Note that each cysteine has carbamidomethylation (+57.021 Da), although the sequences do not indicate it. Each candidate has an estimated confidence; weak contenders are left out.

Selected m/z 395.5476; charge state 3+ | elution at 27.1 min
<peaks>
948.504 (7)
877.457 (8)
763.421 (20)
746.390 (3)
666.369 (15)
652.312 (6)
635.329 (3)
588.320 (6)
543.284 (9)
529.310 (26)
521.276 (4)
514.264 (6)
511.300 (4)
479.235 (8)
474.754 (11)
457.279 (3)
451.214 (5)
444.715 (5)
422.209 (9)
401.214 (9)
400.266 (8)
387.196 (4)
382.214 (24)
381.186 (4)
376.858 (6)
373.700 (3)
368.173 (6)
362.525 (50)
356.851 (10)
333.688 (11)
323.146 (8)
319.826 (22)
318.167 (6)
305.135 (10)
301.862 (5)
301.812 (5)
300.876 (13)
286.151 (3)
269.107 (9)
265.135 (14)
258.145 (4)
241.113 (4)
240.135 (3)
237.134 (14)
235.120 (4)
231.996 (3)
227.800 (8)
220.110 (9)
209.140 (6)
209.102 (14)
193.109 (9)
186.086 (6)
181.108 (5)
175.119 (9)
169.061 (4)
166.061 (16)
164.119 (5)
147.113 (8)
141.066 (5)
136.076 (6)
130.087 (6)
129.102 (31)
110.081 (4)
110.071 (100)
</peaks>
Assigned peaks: 110.071 imm H, 129.102 y1-H2O, 130.087 y1-NH3, 147.113 y1, 181.108 int(HA-CO), 186.086 int(AN), 209.102 int(HA), 209.140 a2, 235.120 int(PH), 237.134 b2, 286.151 int(ER), 323.146 int(HAN), 333.688 y5(2+), 362.525 y9(3+), 373.700 y6-NH3(2+), 382.214 y6(2+), 400.266 y3, 474.754 y8(2+), 511.300 y4-H2O, 529.310 y4, 543.284 y9(2+), 666.369 y5, 746.390 y6-NH3, 763.421 y6, 877.457 y7, 948.504 y8
Top hit: VHANPHERPK
Est. probability: 0.99
Theoretical neutral mass: 1183.6210 Da; Bond coverage: 8 of 9; Protein's organism: Mus musculus; Order taken from the database: R8-P9

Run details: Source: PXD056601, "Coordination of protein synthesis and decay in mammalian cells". Origin (species): Mus musculus. The protein sample was treated with trypsin for digestion. Recorded with HCD fragmentation (instrument: Orbitrap Exploris 480).